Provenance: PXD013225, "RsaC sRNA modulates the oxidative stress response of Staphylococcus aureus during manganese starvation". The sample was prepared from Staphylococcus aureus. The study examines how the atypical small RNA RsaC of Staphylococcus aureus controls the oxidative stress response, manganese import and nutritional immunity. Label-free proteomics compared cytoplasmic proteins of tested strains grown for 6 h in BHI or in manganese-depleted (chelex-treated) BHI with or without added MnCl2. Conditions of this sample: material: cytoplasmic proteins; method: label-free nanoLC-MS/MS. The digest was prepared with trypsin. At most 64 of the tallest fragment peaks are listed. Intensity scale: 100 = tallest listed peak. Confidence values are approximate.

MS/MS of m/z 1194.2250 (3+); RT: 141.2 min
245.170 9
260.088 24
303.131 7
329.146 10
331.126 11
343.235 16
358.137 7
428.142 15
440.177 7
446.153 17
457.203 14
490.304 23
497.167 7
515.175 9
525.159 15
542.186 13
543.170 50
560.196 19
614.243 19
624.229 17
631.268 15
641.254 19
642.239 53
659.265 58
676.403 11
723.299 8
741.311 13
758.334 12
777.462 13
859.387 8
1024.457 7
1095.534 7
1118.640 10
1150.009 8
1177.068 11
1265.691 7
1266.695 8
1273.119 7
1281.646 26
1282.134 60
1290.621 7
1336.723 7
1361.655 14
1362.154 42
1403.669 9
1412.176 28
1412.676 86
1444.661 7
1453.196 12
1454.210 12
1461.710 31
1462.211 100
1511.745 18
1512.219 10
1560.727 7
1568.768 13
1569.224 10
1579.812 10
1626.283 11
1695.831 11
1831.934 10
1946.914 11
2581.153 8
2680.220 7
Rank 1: SDGADNVVTC[+57.0215]PLYELDHDENAFNNLTSVFVPK
P(correct): 99%
Calculated mass: 3579.6464 Da; Intensity explained: 71%; Cleavages seen: 16 of 31
Peak assignments: y25++ isotope = 1462.211 | y24++ isotope = 1412.676 | b7 = 659.265 | b7-NH3 = 642.239 | b6-NH3 = 543.170 | y23++ isotope = 1362.154 | y25++ = 1461.710 | y24++ = 1412.176 | y22++ = 1281.646 | b3 = 260.088 | y4 = 490.304 | b7-H2O = 641.254 | b6 = 560.196 | b5 = 446.153 | y3 = 343.235 | a7 = 631.268 | b5-H2O = 428.142 | y23++ = 1361.655 | y7 = 777.462 | b8-NH3 = 741.311 | b6-H2O = 542.186 | b8 = 758.334 | y25-NH3++ = 1453.196 | y17 = 1946.914 | y6 = 676.403 | b4 = 331.126 | internal DNV = 329.146 | y14 = 1579.812 | y24-NH3++ = 1403.669 | b9 = 859.387 | y11 isotope = 1266.695 | internal GADN = 358.137 | a4 = 303.131 | internal DHDE = 497.167 | y22-NH3++ = 1273.119 | y12 = 1336.723 | y11 = 1265.691